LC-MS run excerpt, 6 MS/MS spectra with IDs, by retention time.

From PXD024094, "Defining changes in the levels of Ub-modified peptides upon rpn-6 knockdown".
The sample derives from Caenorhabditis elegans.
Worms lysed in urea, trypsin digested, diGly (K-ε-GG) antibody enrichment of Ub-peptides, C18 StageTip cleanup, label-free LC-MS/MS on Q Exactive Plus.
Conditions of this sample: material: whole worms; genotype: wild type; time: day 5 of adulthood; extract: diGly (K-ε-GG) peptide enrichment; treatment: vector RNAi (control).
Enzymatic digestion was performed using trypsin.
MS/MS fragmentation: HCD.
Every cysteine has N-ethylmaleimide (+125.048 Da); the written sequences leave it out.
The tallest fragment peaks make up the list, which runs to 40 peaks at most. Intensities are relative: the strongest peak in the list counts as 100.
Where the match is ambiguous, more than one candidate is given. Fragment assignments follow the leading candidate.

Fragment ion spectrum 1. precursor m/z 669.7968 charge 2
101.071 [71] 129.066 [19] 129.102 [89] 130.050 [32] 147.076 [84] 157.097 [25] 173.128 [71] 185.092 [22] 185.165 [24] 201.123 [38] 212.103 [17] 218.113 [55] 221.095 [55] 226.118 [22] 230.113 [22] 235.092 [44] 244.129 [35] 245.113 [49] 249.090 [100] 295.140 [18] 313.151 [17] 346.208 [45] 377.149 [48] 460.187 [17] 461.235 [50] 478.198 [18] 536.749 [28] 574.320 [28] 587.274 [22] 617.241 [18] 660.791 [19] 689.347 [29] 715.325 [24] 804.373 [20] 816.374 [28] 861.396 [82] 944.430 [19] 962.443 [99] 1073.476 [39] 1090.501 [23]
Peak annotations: y1 (147.076); y2 (218.113); y3 (346.208); y4 (461.235); y5 (574.320); y6 (689.347); y7 (804.373); y8 (861.396); y9 (962.443); y10 (1090.501); b2 (249.090); b3 (377.149); b4 (478.198); y1-H2O (129.066); y1-NH3 (130.050); y9-H2O (944.430); y10-NH3 (1073.476); y10-H2O²⁺ (536.749); y11-H2O²⁺ (587.274); b2-CH4SO (185.092); b3-CH4SO (313.151); b4-H2O (460.187); a2 (221.095); prec-H2O²⁺ (660.791); internal TQ-H2O (212.103); internal TQ (230.113); internal DK (244.129); Imm-Q (101.071)
Top candidate: M(+15.99)TQTGDDLDKAQ
Match confidence: 99%
Modifications: oxidation on M1 | Protein's organism: Caenorhabditis elegans

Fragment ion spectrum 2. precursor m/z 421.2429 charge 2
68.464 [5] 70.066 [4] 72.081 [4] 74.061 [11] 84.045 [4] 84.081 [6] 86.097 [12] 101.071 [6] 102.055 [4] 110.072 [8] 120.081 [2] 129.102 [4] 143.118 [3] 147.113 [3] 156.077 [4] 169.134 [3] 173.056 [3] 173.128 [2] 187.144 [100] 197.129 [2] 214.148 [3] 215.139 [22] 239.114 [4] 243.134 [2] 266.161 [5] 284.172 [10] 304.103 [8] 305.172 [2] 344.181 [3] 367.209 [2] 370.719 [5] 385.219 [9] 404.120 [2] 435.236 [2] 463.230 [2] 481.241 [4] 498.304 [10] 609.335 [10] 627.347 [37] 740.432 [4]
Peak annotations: y1 (147.113); y2 (284.172); y3 (385.219); y4 (498.304); y5 (627.347); y6 (740.432); y6²⁺ (370.719); b2 (215.139); b3 (344.181); y1-H2O (129.102); y2-H2O (266.161); y3-H2O (367.209); y5-H2O (609.335); y5-H2O²⁺ (305.172); b2-H2O (197.129); a1 (74.061); a2 (187.144); internal TH (239.114); internal LE (243.134); internal EITH (481.241); Imm-E-H2O (84.045); Imm-K-NH3 (84.081); Imm-L/I (86.097); Imm-E (102.055); Imm-H (110.072)
Top candidate: TLEITHK
Match confidence: 99%
Modifications: none

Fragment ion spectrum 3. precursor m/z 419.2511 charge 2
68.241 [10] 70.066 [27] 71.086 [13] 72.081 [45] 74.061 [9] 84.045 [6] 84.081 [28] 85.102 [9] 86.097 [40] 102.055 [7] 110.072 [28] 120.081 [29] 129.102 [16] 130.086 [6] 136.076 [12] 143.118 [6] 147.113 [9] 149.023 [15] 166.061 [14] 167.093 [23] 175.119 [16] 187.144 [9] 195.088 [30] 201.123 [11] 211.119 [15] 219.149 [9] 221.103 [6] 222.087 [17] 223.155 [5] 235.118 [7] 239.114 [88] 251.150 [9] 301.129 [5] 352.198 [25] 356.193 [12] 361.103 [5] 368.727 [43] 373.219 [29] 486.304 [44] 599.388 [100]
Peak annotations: y1 (175.119); y3 (373.219); y4 (486.304); y5 (599.388); y6²⁺ (368.727); b2 (239.114); b3 (352.198); y3-NH3 (356.193); b2-H2O (221.103); a1 (74.061); a2 (211.119); internal HL-CO (223.155); internal HL (251.150); Imm-P (70.066); Imm-L/I (86.097); Imm-H (110.072)
Top candidate: THLLPTR
Match confidence: 99%
Modifications: none | Protein's organism: Caenorhabditis elegans

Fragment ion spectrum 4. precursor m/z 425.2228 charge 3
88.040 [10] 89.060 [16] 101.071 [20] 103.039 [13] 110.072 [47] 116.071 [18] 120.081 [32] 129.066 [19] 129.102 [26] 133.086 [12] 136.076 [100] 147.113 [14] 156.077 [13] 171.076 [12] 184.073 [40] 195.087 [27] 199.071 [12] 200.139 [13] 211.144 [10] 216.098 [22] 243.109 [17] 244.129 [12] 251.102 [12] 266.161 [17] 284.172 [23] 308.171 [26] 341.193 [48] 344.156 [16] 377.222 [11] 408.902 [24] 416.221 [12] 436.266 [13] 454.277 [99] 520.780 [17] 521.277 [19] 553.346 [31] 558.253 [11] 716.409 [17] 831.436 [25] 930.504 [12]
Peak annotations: y1 (147.113); y2 (284.172); y3 (341.193); y4 (454.277); y5 (553.346); y6 (716.409); y7 (831.436); y7²⁺ (416.221); y8 (930.504); b2 (216.098); b3 (344.156); b5 (558.253); y1-H2O (129.102); y2-H2O (266.161); y4-H2O (436.266); y9-H2O²⁺ (520.780); y9-NH3²⁺ (521.277); b2-NH3 (199.071); internal GH (195.087); internal NQ (243.109); internal LGH (308.171); Imm-D (88.040); Imm-Q (101.071); Imm-H (110.072); Imm-Y (136.076)
Top candidate: TNQVDYVLGHK
Match confidence: 99%
Modifications: none | Protein's organism: Caenorhabditis elegans

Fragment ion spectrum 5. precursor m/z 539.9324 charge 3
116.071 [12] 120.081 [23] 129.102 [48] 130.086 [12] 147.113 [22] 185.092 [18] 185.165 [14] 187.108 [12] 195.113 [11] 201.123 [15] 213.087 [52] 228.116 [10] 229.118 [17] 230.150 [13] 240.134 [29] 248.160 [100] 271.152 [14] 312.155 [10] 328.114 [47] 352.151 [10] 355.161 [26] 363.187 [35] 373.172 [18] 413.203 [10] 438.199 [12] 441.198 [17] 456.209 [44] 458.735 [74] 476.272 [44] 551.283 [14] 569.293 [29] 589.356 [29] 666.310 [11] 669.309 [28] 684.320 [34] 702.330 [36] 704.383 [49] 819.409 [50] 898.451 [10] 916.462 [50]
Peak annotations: y1 (147.113); y2 (248.160); y3 (363.187); y4 (476.272); y5 (589.356); y6 (704.383); y7 (819.409); y8 (916.462); y8²⁺ (458.735); b3 (373.172); b6 (702.330); y1-H2O (129.102); y1-NH3 (130.086); y2-NH3²⁺ (116.071); y8-H2O (898.451); b2-H2O (240.134); b3-H2O (355.161); b4-H2O (456.209); b5-H2O (569.293); b6-H2O (684.320); a2 (230.150); internal DP-CO (185.092); internal LD-CO (201.123); internal DP (213.087); internal LD (229.118); internal DPD (328.114); internal LDPD (441.198); internal PDDLLD (669.309)
Top candidate: EKDTLDPDDLLDTK
Match confidence: 99%
Modifications: none | Protein's organism: Caenorhabditis elegans

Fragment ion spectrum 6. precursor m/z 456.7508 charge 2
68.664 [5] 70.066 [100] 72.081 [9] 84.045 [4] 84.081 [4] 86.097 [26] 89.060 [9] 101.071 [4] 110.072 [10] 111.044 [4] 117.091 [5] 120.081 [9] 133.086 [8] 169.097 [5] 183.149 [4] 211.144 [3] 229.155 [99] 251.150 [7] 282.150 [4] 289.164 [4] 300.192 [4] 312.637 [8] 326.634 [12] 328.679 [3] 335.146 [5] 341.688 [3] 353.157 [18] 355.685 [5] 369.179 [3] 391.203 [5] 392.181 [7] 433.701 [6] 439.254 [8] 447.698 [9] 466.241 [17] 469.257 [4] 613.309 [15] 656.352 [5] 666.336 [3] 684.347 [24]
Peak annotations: y2 (229.155); y3 (300.192); b3 (353.157); b4 (466.241); b5 (613.309); b6 (684.347); b7²⁺ (391.203); y2-H2O (211.144); b3-H2O (335.146); b6-H2O (666.336); a6 (656.352); internal AP (169.097); internal HL (251.150); internal HLFA (469.257); Imm-P (70.066); Imm-Q-NH3 (84.045); Imm-L/I (86.097); Imm-Q (101.071); Imm-H (110.072); Imm-F (120.081)
Top candidate: SQHLFAPI
Match confidence: 98%
Modifications: none | Protein's organism: Caenorhabditis elegans